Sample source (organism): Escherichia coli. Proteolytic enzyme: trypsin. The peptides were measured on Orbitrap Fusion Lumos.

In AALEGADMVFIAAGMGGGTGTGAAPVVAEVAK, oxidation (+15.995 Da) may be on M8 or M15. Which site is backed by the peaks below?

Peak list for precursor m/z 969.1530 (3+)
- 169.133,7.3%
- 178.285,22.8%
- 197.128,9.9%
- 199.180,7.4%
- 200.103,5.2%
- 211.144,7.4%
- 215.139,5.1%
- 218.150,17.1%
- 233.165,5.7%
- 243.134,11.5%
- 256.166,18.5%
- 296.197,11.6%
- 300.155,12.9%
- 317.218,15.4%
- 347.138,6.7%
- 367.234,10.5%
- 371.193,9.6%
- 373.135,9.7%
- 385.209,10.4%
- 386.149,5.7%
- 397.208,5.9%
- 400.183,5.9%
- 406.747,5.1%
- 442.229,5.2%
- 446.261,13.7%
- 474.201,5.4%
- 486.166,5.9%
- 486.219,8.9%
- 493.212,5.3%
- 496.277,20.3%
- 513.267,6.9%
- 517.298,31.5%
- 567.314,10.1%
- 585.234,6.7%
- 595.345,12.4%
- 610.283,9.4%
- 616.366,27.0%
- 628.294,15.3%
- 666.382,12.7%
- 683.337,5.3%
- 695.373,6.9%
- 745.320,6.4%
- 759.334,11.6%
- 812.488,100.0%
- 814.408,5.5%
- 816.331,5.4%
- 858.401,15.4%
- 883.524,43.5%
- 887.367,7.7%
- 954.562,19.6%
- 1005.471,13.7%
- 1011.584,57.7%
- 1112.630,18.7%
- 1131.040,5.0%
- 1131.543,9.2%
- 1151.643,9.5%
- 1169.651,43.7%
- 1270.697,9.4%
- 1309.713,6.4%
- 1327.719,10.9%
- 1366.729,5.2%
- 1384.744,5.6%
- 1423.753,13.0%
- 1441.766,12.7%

Fits M15, not M8: b8 at 759.334, b9 at 858.401 and b10 at 1005.471. Modified at M15: AALEGADMVFIAAGM(+15.99)GGGTGTGAAPVVAEVAK.

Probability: 99%
Fragment matches:
ion	m/z
y2	218.15
y3	317.22
y4	446.26
y5	517.30
y6	616.37
y8	812.49
y8++	406.75
y9	883.52
y10	954.56
y11	1011.58
y12	1112.63
y13	1169.65
y14	1270.70
y15	1327.72
y16	1384.74
y17	1441.77
b3	256.17
b4	385.21
b5	442.23
b6	513.27
b7	628.29
b8	759.33
b9	858.40
b10	1005.47
y13-H2O	1151.64
y15-H2O	1309.71
y16-H2O	1366.73
y17-H2O	1423.75
y19-H2O++	814.41
b7-H2O	610.28
internal PV-CO	169.13
internal PV	197.13
internal AAG	200.10
internal LE-CO	215.14
internal LE	243.13
internal PVV	296.20
internal LEG	300.16
internal AAGM(+15.99)	347.14
internal APVV	367.23
internal ALEG	371.19
internal EGAD	373.14
internal DMVF	493.21
internal PVVAE	496.28
internal PVVAEV	595.35